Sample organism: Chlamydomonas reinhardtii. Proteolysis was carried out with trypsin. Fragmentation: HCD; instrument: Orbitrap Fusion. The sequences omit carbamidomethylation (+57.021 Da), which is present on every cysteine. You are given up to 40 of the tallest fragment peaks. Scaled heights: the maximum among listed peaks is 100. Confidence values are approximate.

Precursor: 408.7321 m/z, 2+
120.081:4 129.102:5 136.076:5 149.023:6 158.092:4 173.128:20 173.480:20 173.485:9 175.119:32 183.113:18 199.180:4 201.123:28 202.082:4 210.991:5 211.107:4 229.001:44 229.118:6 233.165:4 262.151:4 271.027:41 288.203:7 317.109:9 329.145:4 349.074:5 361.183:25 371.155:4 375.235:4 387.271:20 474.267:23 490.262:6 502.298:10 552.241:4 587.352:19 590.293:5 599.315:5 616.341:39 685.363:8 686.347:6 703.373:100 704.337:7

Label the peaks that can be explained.
mz,ion
175.119,y1
288.203,y2
387.271,y3
502.298,y4
616.341,y5
703.373,y6
201.123,b2
158.092,y1-NH3
599.315,y5-NH3
685.363,y6-H2O
686.347,y6-NH3
183.113,b2-H2O
173.128,a2
202.082,internal-SN
317.109,internal-SND
329.145,internal-NDV

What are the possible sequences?
ISNDVLR [very high]

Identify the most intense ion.
What appears at m/z 703.373 is y6, namely the last 6 residues (SNDVLR), charge 1+.

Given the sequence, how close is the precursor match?
The deviation from the calculated m/z of 408.7323 is -0.6 ppm.

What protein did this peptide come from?
Large ribosomal subunit protein uL1 (RPL10A, Q9SW75), residues 4 to 10; number of other genes with the same peptide: 1.